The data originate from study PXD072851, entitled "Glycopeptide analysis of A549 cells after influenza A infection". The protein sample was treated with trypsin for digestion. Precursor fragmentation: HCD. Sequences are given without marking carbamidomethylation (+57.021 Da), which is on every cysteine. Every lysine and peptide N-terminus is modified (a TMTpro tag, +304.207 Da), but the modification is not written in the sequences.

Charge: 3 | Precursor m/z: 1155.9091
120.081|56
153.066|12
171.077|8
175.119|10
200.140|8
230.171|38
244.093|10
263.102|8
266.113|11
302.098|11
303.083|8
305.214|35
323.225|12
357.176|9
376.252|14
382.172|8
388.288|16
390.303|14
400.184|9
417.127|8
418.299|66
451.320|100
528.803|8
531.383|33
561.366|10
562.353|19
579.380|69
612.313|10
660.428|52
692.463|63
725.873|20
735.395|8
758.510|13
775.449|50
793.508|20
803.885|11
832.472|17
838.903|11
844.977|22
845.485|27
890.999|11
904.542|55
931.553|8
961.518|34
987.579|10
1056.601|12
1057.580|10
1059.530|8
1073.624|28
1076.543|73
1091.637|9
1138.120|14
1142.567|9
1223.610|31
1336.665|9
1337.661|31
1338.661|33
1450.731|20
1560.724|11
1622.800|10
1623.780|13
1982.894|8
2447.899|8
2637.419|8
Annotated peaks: 793.508 (y4), 418.299 (b1), 531.383 (b2), 660.428 (b3), 775.449 (b4), 832.472 (b5), 961.518 (b6), 1076.543 (b7), 1223.610 (b8), 1337.661 (b9), 1450.731 (b10), 1622.800 (b12), 390.303 (a1), 244.093 (int. GDA), 302.098 (int. EDG), 357.176 (int. LGDA), 400.184 (int. NLGD), 417.127 (int. DGED), 120.081 (immonium F), 305.214 (whole tag), 1338.661 (b9 13C)
Proposed peptide: LLEDGEDFNLGDALDSSNSM[+15.9949]QTIQKT [high, 90%]
Modifications: oxidation on M20; Chemical formula: C134[13C]14H239N33[15N]4O55S; Theoretical neutral mass: 3464.7114 Da; Mass error: -1.7 ppm; Intensity explained: 45%; Cleavages seen: 12 of 25; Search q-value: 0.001; Order taken from the database: G11-D12, A13-T22, I23-T26